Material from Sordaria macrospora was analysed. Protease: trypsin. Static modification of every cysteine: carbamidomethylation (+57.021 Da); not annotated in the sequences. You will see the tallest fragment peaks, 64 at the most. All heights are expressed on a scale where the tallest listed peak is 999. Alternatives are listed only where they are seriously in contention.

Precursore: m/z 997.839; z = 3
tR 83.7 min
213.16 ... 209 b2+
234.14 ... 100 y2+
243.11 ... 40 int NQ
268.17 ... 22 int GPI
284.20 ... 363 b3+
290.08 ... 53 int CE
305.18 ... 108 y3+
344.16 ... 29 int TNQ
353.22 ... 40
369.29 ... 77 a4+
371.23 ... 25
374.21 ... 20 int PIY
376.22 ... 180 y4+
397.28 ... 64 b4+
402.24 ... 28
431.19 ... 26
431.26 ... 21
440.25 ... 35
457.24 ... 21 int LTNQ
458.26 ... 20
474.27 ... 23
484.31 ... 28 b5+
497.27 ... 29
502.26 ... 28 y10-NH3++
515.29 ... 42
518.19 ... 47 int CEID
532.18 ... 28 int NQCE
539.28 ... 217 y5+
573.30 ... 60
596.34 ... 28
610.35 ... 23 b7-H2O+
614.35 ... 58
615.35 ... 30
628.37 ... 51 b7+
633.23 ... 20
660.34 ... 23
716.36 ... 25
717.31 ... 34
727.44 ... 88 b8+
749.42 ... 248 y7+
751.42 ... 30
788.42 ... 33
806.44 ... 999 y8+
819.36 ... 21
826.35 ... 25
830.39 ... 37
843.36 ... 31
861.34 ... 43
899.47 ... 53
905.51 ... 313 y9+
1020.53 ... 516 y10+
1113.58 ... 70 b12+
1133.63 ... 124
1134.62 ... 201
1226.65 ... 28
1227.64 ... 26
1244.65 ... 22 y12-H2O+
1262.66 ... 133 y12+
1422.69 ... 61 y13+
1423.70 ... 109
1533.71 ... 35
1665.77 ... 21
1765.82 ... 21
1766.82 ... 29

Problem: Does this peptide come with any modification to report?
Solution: No.

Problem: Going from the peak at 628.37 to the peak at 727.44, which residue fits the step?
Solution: The gap equals 99.07 and corresponds to valine (V), which has a residue mass of 99.07.

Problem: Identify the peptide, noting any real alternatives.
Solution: VIAISSGVGDVDLTNQCEIDVGPIYAASK - 0.99

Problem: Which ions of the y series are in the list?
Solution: y2, y3, y4, y5, y7, y8, y9, y10, y12 and y13.

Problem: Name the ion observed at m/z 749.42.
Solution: m/z 749.42 represents y7+, namely the last 7 residues (PIYAASK), charge 1+.